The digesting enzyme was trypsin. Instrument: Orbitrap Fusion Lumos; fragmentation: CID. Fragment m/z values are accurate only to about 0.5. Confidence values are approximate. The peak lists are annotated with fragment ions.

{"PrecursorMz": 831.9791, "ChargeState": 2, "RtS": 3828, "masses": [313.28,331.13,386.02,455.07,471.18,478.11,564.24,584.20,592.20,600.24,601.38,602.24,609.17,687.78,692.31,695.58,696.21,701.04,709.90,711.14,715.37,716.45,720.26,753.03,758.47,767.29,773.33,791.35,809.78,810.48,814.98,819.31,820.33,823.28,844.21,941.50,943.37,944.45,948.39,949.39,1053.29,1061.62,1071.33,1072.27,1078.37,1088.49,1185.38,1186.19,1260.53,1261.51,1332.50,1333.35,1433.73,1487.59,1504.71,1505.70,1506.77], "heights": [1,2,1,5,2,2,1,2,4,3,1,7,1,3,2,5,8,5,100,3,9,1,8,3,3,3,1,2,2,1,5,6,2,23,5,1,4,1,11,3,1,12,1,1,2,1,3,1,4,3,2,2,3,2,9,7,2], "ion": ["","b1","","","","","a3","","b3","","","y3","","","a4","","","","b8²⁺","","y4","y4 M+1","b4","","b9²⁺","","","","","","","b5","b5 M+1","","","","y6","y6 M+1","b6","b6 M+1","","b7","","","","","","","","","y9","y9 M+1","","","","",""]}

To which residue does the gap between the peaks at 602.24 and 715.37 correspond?
Spacing 113.13 -> leucine or isoleucine (L/I), residue mass 113.08.

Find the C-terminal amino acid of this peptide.
The residue is glutamate (E).

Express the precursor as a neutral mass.
Applying (m/z − 1.00728) × 2 yields 1661.944 Da.

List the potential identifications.
  [TMT6plex]-TFNQVEIK[TMT6plex]PE (almost certain)

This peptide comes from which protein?
Small ribosomal subunit protein uS19 (RPS15, P62841), residues 101 to 110.

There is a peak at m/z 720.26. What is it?
m/z: 720.26 | Ion: b4 | Description: the first 4 residues (TFNQ), charge 1+